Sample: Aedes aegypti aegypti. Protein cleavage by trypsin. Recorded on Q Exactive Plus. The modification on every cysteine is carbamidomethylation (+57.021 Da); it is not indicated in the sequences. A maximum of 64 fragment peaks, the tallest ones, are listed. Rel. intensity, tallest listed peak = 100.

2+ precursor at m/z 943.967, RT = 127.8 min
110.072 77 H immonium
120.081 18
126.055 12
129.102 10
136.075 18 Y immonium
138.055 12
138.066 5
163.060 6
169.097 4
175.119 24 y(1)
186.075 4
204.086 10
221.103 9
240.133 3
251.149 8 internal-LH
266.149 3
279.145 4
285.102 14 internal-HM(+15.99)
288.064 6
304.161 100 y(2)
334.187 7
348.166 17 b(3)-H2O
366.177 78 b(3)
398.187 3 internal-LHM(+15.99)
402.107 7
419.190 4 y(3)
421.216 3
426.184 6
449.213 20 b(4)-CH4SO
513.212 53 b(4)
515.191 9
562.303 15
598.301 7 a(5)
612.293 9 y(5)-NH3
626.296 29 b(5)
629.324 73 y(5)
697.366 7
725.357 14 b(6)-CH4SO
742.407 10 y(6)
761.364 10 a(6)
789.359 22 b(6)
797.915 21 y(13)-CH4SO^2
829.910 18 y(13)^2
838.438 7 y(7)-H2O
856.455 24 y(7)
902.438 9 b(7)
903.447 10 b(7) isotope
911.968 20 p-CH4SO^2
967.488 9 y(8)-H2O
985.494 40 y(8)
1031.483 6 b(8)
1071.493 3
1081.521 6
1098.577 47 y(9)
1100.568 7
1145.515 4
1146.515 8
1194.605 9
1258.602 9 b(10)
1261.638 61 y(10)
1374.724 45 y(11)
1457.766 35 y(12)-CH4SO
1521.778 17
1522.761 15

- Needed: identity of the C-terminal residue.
  That is arginine (R).

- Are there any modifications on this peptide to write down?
  Yes. Reportable: oxidation on M4.

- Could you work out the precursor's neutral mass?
  Mass (neutral) 1885.919 Da, computed as (m/z − 1.00728) × 2.

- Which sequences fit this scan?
  DLHM(+15.99)LYIENIPLDER (very strong, 99%)

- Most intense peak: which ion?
  m/z: 304.161 | Ion: y(2) | Description: the last 2 residues (ER), charge 1+

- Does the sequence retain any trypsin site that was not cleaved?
  The peptide contains none.

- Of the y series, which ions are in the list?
  y1, y2, y3, y5, y6, y7, y8, y9, y10, y11 and y13.

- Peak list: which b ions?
  b3, b4, b5, b6, b7, b8 and b10.